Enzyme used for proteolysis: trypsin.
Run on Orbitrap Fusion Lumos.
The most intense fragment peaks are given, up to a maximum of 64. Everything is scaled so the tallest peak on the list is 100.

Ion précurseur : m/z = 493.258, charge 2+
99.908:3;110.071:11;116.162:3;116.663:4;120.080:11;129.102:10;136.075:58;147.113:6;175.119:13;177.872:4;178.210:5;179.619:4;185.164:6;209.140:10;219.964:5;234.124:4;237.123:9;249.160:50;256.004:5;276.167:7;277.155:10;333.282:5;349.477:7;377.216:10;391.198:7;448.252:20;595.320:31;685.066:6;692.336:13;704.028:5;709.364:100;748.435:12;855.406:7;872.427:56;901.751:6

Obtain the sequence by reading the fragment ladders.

Precursor neutral mass is 984.501 Da (m/z 493.258, charge state 2+).

We read the y series from the C-terminus, starting from water plus a proton (19.018):
y1 175.119: +156.101 = R
y2 276.167: +101.048 = T
y3 377.216: +101.049 = T
y4 448.252: +71.036 = A
y5 595.320: +147.068 = F
y6 709.364: +114.044 = N
y7 872.427: +163.063 = Y
Intact peptide (MH+) less the final y ion: 113.08 = L/I

b series | from N-terminus | start H+ (1.007):
b2 277.155: +276.148 = possibly L/I + Y (order not shown)
b3 391.198: +114.043 = N

Assigned peptide IYNFATTR, theoretical mass 984.503 Da. The mass differences alone cannot distinguish L from I.

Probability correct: 99%
Ions assigned: y6 709.364; immonium Y 136.075; y7 872.427; a2 249.160; y5 595.320; y4 448.252; b6-H2O 692.336; y1 175.119; immonium F 120.080; b2 277.155; y3 377.216; b3 391.198; y2 276.167; y7-NH3 855.406